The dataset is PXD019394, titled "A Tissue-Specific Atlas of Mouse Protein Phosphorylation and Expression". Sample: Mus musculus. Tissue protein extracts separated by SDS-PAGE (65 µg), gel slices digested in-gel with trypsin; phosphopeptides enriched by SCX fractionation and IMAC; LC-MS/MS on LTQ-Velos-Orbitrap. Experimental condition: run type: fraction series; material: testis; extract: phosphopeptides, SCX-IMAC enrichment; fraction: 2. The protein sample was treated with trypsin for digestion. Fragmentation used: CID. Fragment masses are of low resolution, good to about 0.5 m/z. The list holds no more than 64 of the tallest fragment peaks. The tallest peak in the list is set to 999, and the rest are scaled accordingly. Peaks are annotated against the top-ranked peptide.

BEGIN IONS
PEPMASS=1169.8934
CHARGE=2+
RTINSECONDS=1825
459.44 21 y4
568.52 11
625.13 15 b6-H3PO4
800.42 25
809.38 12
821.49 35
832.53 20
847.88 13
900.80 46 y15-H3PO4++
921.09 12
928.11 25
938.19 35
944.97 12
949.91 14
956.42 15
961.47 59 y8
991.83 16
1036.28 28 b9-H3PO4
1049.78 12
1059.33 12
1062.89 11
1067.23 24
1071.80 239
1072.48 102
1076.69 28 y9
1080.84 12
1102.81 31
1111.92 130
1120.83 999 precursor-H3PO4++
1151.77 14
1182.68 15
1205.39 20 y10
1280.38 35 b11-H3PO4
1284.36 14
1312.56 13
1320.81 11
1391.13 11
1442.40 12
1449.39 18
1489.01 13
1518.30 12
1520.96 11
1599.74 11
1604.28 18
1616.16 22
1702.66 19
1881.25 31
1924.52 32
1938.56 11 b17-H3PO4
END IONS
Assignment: [Gln->pyro-Glu]-QEAES[Phospho]DS[Phospho]EDEDEEEDVGKR (99%)
Molecular formula: C84H129N23O51P2 | Calculated monoisotopic mass: 2337.7683 Da | Precursor error: +1.7 ppm | Protein's organism: Mus musculus